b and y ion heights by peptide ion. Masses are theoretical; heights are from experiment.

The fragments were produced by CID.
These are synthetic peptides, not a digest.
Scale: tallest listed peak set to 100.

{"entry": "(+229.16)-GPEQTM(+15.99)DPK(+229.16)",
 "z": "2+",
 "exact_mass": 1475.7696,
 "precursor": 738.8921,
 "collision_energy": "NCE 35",
 "peak_mz": [376.276,473.328,513.287,641.346,1004.456],
 "intensity": [3,100,3,1,55],
 "ann": ["y1","y2","b3","b4","b7"]}

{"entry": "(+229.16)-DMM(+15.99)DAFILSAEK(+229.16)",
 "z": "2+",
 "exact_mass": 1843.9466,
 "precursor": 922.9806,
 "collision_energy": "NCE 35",
 "peak_mz": [345.197,376.276,476.238,505.318,576.355,623.273,663.387,738.300,750.886,776.472,809.337,889.556,956.406,1036.624,1069.490,1107.661,1182.574,1222.688,1269.606,1340.643,1369.724,1469.685,1500.764],
 "intensity": [14,33,10,14,24,4,47,63,2,55,22,31,20,23,27,100,21,12,7,4,5,20,10],
 "ann": ["b1","y1","b2","y2","y3","b3","y4","b4","y11^2","y5","b5","y6","b6","y7","b7","y8","b8","y9","b9","b10","y10","b11","y11"]}

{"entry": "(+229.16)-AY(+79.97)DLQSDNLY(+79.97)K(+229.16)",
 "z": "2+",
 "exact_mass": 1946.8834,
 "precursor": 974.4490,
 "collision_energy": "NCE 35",
 "peak_mz": [301.207,376.276,544.237,588.779,619.305,659.264,732.389,772.348,846.432,900.407,961.459,987.439,1048.491,1102.466,1216.508,1289.634,1329.593,1404.661,1572.622,1647.691],
 "intensity": [4,38,9,2,20,87,15,26,100,50,10,4,42,86,10,58,14,9,11,3],
 "ann": ["b1","y1","b2","y7^2","y2","b3","y3","b4","y4","b5","y5","b6","y6","b7","b8","y8","b9","y9","b10","y10"]}

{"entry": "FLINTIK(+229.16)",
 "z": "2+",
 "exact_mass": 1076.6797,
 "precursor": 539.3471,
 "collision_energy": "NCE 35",
 "peak_mz": [261.160,352.729,374.244,376.276,409.271,465.813,488.287,489.360,589.334,590.407,702.419,704.450,817.534,930.619],
 "intensity": [27,3,12,100,20,5,12,60,26,24,37,43,13,2],
 "ann": ["b2","y4^2","b3","y1","y5^2","y6^2","b4","y2","b5","y3","b6","y4","y5","y6"]}

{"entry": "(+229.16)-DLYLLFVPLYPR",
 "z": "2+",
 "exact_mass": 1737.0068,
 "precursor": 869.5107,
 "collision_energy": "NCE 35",
 "peak_mz": [272.172,345.197,435.235,458.281,548.319,621.345,645.372,697.416,734.429,744.440,847.513,891.509,994.581,1004.593,1093.650,1117.677,1190.702,1280.740,1303.786,1393.824,1466.850,1563.902],
 "intensity": [4,40,2,33,3,68,89,2,100,32,86,76,76,75,71,60,2,44,5,29,3,1],
 "ann": ["y2","b1","y3","b2","y4","b3","y5","y11^2","b4","y6","b5","y7","b6","y8","b7","y9","b8","y10","b9","y11","b10","b11"]}

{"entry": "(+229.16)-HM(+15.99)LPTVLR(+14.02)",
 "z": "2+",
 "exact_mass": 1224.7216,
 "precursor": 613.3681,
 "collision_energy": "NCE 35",
 "peak_mz": [189.135,251.671,300.197,302.219,356.739,367.229,401.287,413.228,430.257,462.762,502.335,514.265,519.304,599.388,627.349,712.472,724.401,825.449,859.507,924.517,1037.602],
 "intensity": [36,3,4,10,3,84,14,9,2,47,8,34,25,100,42,43,1,13,64,29,77],
 "ann": ["y1","y4^2","y5^2","y2","y6^2","b1","y3","b5^2","y7^2","b6^2","y4","b2","b7^2","y5","b3","y6","b4","b5","y7","b6","b7"]}

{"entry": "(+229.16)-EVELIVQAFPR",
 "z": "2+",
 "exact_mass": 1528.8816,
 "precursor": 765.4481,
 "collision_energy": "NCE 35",
 "peak_mz": [272.172,359.213,419.240,458.281,472.290,490.277,536.811,586.345,587.324,618.336,700.408,717.404,813.492,830.488,912.560,943.572,1040.619,1072.615,1111.656,1171.683,1258.724,1355.777],
 "intensity": [8,49,14,35,8,22,11,11,86,38,84,62,100,51,43,92,30,62,32,65,14,11],
 "ann": ["y2","b1","y3","b2","y8^2","y4","y9^2","y10^2","b3","y5","b4","y6","b5","y7","b6","y8","b7","y9","b8","y10","b9","b10"]}

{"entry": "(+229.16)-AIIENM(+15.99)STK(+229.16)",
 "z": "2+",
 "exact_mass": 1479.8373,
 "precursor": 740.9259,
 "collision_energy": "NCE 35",
 "peak_mz": [301.207,376.276,414.291,477.323,527.375,564.355,656.418,711.391,770.461,825.434,917.496,954.476,1004.528,1067.560,1105.576,1180.645],
 "intensity": [55,82,100,18,73,45,82,100,36,55,18,45,36,55,27,36],
 "ann": ["b1","y1","b2","y2","b3","y3","b4","y4","b5","y5","b6","y6","b7","y7","b8","y8"]}

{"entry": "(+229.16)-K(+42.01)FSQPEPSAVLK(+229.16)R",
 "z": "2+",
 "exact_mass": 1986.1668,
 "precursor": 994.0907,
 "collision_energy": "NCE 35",
 "peak_mz": [400.276,500.329,532.377,547.344,613.377,634.376,645.461,677.406,720.922,744.529,762.435,794.456,815.566,859.488,902.598,907.035,999.651,1128.694,1172.615,1225.747,1243.652,1342.720,1353.805,1440.837,1455.804,1587.906,1813.062],
 "intensity": [28,2,3,22,6,19,5,2,3,21,80,8,6,3,2,16,41,5,3,100,4,5,6,21,5,23,9],
 "ann": ["b1","y7^2","y2","b2","y9^2","b3","y3","y10^2","y11^2","y4","b4","y12^2","y5","b5","y6","b12^2","y7","y8","b8","y9","b9","b10","y10","y11","b11","y12","b12"]}

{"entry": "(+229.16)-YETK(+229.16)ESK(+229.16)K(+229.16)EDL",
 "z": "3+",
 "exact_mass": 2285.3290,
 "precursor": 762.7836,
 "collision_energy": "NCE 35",
 "peak_mz": [522.276,555.316,589.363,733.429,883.037,947.559,1020.611,1109.624,1177.719],
 "intensity": [40,40,100,40,80,60,20,40,20],
 "ann": ["b2","b5^2","y6^2","y4","y9^2","y10^2","b9^2","b5","y6"]}

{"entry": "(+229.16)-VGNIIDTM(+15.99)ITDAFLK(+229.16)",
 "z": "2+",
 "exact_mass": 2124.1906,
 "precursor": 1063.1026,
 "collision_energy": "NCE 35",
 "peak_mz": [376.276,489.360,500.303,613.387,636.428,707.465,726.471,822.492,841.498,923.540,942.546,1036.624,1284.707,1399.734,1418.740],
 "intensity": [18,9,18,27,9,82,27,9,100,18,9,9,36,9,27],
 "ann": ["y1","y2","b3","b4","y3","y4","b5","y5","b6","y6","b7","y7","y9","y10","b11"]}

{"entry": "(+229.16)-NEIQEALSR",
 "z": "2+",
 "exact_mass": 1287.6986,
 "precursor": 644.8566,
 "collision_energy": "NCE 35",
 "peak_mz": [262.151,288.161,344.213,375.235,446.272,473.256,575.315,586.340,703.373,714.398,816.457,843.441,914.478,945.500,1027.562,1114.594],
 "intensity": [4,5,23,6,85,62,13,45,25,37,72,100,59,31,48,44],
 "ann": ["y2","y5^2","b1","y3","y4","b2","y5","b3","y6","b4","y7","b5","b6","y8","b7","b8"]}

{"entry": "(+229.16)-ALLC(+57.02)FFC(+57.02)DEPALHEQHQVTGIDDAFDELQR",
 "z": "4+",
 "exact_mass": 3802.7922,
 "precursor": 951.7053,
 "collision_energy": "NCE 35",
 "peak_mz": [301.207,303.178,414.291,416.262,527.375,545.304,611.291,624.634,660.331,687.406,690.326,713.335,733.350,739.860,776.036,803.889,807.400,809.059,834.474,842.742,850.074,861.749,872.418,878.437,888.416,899.444,902.442,936.448,937.786,966.963,976.128,981.543,990.782,993.464,999.807,1000.969,1030.992,1039.805,1048.830,1069.499,1087.172,1099.522,1108.491,1126.041,1130.187,1130.843,1141.574,1161.559,1163.551,1167.881,1168.538,1210.085,1210.568,1213.085,1221.575,1256.600,1263.609,1274.607,1278.596,1292.120,1332.120,1348.662,1379.644,1385.643,1412.136,1463.689,1478.712,1485.670,1553.733,1606.771,1666.817],
 "intensity": [3,2,4,4,9,14,2,1,15,24,7,4,19,1,100,2,52,63,20,40,12,60,8,19,2,28,8,16,23,8,35,22,7,26,30,12,15,9,8,17,25,20,55,9,9,2,7,6,6,2,8,66,26,11,11,21,3,8,33,4,14,4,40,22,19,1,8,7,2,3,1],
 "ann": ["b1","y2","b2","y3","b3","y4","y10^2","y16^3","y5","b4","y12^2","y18^3","b16^3","y13^2","b17^3","y14^2","y6","b18^3","b5","b19^3","y22^3","b20^3","y15^2","y7","y23^3","b21^3","b13^2","y16^2","b22^3","b14^2","b23^3","b6","y25^3","y8","b24^3","y17^2","b15^2","y26^3","b25^3","y18^2","b26^3","b16^2","y9","y19^2","b27^3","y28^3","b7","y20^2","b17^2","b28^3","y29^3","y21^2","b29^3","b18^2","y10","b8","b19^2","y22^2","y11","b20^2","y23^2","b21^2","y12","b9","y24^2","b23^2","y13","y25^2","b11","y14","b12"]}

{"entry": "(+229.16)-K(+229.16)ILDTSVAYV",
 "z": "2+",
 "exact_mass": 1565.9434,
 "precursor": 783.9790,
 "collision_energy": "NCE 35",
 "peak_mz": [515.339,558.855,587.428,608.389,639.335,643.908,725.440,813.596,928.623,1029.671,1116.703,1215.771,1286.808],
 "intensity": [4,23,1,40,2,100,54,2,4,1,2,3,4],
 "ann": ["b5^2","b6^2","b1","b7^2","y6","b8^2","b9^2","b3","b4","b5","b6","b7","b8"]}